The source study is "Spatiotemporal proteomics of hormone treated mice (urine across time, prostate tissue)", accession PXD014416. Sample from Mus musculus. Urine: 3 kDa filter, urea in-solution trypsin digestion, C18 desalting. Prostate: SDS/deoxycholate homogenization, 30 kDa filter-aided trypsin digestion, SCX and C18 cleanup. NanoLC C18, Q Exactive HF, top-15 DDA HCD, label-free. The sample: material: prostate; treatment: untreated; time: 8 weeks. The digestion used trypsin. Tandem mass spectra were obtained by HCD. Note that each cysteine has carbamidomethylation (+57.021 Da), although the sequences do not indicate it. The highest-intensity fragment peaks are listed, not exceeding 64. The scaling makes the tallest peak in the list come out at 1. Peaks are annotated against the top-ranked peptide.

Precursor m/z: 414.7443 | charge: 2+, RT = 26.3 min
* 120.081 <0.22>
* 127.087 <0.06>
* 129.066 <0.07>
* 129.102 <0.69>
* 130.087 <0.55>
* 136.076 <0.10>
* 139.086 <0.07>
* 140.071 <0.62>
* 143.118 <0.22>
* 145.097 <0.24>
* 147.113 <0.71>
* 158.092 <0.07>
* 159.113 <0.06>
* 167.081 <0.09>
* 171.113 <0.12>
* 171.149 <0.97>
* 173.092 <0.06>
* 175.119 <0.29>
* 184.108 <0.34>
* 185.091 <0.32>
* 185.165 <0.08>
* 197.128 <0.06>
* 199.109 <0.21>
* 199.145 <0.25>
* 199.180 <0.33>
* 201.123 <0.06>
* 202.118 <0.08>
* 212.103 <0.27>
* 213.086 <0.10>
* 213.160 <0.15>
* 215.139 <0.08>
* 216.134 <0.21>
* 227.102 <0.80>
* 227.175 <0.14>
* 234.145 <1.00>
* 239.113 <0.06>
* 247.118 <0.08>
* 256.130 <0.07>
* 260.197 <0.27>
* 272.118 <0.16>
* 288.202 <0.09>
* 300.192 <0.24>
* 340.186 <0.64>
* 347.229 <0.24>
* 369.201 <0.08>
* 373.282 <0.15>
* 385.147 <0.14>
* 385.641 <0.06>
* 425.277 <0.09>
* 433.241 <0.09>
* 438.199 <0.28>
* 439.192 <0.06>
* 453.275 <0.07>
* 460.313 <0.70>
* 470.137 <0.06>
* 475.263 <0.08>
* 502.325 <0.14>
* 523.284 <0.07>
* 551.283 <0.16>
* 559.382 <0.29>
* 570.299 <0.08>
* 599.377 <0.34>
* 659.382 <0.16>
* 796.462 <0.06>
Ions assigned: 129.102 [y(1)-H2O], 130.087 [y(1)-NH3], 147.113 [y(1)], 202.118 [a(2)], 212.103 [b(2)-H2O], 213.086 [b(2)-NH3], 260.197 [y(2)], 300.192 [y(5)^2+], 340.186 [internal PEI], 373.282 [y(3)], 438.199 [b(4)-H2O], 502.325 [y(4)], 551.283 [b(5)-H2O], 599.377 [y(5)]
Top hit: QTPEIIK
Est. probability: 0.99
Formula: C37H65N9O12
Monoisotopic mass: 827.4753 Da
Error: -1.5 ppm
Share of listed intensity explained: 31%
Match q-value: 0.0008